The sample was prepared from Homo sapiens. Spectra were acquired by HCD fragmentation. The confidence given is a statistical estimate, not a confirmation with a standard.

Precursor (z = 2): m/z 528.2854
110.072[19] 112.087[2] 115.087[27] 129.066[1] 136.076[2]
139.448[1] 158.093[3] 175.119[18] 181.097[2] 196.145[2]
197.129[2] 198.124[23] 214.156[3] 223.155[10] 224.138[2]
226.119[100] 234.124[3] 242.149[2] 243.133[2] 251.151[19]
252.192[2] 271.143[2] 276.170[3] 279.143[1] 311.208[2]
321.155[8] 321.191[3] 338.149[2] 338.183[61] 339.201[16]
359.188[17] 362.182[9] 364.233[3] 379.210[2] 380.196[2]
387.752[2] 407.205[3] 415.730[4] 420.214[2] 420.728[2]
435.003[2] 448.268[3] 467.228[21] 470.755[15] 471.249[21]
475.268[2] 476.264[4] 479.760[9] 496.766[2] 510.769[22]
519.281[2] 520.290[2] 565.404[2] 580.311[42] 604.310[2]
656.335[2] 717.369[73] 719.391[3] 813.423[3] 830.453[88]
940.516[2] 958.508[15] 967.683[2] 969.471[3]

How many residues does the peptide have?
Number of residues: 8.

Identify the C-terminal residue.
Arginine, written R.

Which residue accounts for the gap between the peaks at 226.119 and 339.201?
Observed 113.082, residue mass 113.084, matched to leucine or isoleucine (L/I).

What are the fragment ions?
y1 at 175.119, y2 at 338.183, y3 at 467.228, y4 at 580.311, y5 at 717.369, y5^2+ at 359.188, y6 at 830.453, y6^2+ at 415.730, y7 at 958.508, y7^2+ at 479.760, b2 at 226.119, b3 at 339.201, b4 at 476.264, y1-NH3 at 158.093, y2-NH3 at 321.155, y6-NH3 at 813.423, y7-H2O^2+ at 470.755, y7-NH3^2+ at 471.249, b3-H2O at 321.191, a2 at 198.124, a3 at 311.208, a4 at 448.268, parent-H2O^2+ at 519.281, int QL-CO at 214.156, int LH-CO at 223.155, int QL at 242.149, int LE at 243.133, int LH at 251.151, int HLE-H2O at 362.182, int LHL at 364.233, int QLH at 379.210, int HLE at 380.196, imm H at 110.072, imm R-NH3 at 112.087, imm Y at 136.076

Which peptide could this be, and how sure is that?
PQLHLEYR (0.99)

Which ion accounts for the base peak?
m/z 226.119 is labelled b2, which refers to the first 2 residues (PQ), charge 1+.